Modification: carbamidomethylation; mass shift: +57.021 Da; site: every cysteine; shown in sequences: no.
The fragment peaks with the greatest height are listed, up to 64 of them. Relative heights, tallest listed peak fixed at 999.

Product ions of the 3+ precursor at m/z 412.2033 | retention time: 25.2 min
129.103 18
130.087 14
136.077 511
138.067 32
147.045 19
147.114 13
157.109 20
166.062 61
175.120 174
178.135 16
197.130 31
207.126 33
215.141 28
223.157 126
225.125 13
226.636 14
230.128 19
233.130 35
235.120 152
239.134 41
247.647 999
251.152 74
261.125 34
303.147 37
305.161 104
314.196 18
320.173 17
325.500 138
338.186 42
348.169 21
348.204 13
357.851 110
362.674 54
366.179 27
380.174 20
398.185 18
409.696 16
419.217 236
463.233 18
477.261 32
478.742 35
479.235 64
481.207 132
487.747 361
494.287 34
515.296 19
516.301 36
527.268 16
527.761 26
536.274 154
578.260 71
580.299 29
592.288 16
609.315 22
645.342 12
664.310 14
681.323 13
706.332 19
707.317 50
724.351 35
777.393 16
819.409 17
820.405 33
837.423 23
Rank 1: YPHIDDYRR [99%]
PTMs: none; Elemental formula: C55H79N17O16; Monoisotopic mass: 1233.5891 Da; Mass error: -0.8 ppm; Intensity explained: 88%; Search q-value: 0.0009; Protein: Proteasome activator complex subunit 3 isoform X1 (LOC113498463, A0A7E5W0X8); Protein positions: 193-201; Taxon: Trichoplusia ni; Stretches of unproven order: Y7-R8
Ions assigned: 136.077 immonium Y, 157.109 y1-H2O, 175.120 y1, 207.126 internal PH-CO, 223.157 internal HI-CO, 233.130 a2, 235.120 internal PH, 239.134 y3-NH3++, 247.647 y3++, 251.152 internal HI, 261.125 b2, 305.161 y4++, 314.196 y2-NH3, 320.173 internal YR, 325.500 y7+++, 348.204 internal PHI, 357.851 y8+++, 362.674 y5++, 366.179 internal HID, 380.174 b3-H2O, 398.185 b3, 419.217 y6++, 463.233 internal PHID, 477.261 y3-NH3, 478.742 y7-H2O++, 479.235 y7-NH3++, 481.207 internal HIDD, 487.747 y7++, 494.287 y3, 527.268 y8-H2O++, 527.761 y8-NH3++, 536.274 y8++, 578.260 internal PHIDD, 592.288 y4-NH3, 609.315 y4, 706.332 y5-H2O, 707.317 y5-NH3, 819.409 y6-H2O, 820.405 y6-NH3, 837.423 y6

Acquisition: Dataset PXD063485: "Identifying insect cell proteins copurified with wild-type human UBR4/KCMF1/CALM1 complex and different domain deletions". Organism of origin: Trichoplusia ni. Recorded for this sample: strain: High Five cells; material: purified recombinant human UBR4/KCMF1/CALM1 complex with copurified insect proteins; extract: HisTrap affinity and size-exclusion purification. Digestion was done with trypsin. Note that the data were acquired on Orbitrap Exploris 480 with HCD fragmentation.